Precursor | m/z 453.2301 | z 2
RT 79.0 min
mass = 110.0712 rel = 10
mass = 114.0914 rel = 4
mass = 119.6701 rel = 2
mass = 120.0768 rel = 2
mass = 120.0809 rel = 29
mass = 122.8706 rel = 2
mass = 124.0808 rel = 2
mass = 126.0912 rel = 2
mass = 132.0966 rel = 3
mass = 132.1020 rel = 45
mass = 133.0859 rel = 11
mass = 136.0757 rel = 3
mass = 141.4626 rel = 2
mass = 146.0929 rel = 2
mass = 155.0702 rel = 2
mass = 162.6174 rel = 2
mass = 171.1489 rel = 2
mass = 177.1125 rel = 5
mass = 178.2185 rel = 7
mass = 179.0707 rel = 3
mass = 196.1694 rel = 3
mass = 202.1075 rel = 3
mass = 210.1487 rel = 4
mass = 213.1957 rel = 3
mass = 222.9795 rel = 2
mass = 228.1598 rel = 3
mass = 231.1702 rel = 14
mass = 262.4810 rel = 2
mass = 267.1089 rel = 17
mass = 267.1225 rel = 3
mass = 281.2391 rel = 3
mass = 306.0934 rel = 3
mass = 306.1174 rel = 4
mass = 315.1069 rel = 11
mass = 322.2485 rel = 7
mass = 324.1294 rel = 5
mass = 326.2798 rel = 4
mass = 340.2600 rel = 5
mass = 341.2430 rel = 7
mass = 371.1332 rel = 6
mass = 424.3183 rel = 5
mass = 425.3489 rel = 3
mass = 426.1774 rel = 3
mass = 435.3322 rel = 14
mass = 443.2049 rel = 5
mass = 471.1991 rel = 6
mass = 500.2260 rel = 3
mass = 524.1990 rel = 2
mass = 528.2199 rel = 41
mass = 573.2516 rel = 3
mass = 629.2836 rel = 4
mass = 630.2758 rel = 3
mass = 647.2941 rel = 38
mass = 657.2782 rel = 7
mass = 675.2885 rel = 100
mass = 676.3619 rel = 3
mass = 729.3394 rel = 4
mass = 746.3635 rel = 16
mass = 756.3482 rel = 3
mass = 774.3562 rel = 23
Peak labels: immonium H 110.0712, y1-H2O 114.0914, immonium F 120.0809, y1 132.1020, y2 231.1702, b2 267.1089, b3-H2O 306.1174, b3 324.1294, a4 443.2049, b4 471.1991, a5 500.2260, b5 528.2199, a6 647.2941, b6-H2O 657.2782, b6 675.2885, a7 746.3635, b7-H2O 756.3482, b7 774.3562
Shortlist:
- HEGFGFVL (secure)
Calculated monoisotopic mass: 904.4443 Da
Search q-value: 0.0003
Order taken from the database: H1-E2

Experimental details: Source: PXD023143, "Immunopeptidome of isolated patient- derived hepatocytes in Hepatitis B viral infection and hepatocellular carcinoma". The sample under study is from Homo sapiens. Sample details: extract: HLA-I bound peptides (immunoprecipitation). Was there a digestion step? No, the peptides were measured without protease treatment. These are HCD spectra acquired on Orbitrap Fusion Lumos.